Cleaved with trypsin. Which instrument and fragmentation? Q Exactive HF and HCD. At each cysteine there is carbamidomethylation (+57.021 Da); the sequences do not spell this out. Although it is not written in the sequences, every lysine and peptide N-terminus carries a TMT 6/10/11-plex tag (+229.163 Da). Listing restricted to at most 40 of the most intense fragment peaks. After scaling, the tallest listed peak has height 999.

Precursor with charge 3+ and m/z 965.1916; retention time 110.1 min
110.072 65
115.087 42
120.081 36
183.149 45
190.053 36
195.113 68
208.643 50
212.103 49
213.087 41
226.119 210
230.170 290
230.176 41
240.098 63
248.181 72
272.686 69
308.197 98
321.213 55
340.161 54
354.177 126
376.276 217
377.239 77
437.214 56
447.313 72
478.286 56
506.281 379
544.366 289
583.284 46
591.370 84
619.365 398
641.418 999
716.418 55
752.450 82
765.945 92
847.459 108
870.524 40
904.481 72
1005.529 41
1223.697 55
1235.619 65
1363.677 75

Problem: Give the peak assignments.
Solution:
ion	m/z
immonium F	120.081
internal PP	195.113
internal QP	226.119
whole tag	230.170
y3 2+	272.686
internal PPL	308.197
y4 2+	321.213
internal PQQ	354.177
y1	376.276
b1	377.239
y2	447.313
a2	478.286
b2	506.281
y3	544.366
internal PQQTQ	583.284
a3	591.370
b3	619.365
y4	641.418
b4	716.418
y5-NH3	752.450
y12 2+	765.945
b5	847.459
y6	870.524
b6	904.481
b7	1005.529
y9	1223.697
b9	1235.619
b10	1363.677

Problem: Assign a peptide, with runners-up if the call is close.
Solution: FELPMGTTEQPPLPQQTQPPAK
ID confidence: very strong

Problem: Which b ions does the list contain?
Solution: b1, b2, b3, b4, b5, b6, b7, b9 and b10.

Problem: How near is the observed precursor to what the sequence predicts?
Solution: Calc. m/z 965.1893, error +2.4 ppm.

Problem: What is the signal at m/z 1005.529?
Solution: m/z: 1005.529 | Ion: b7 | Description: the first 7 residues (FELPMGT), charge 1+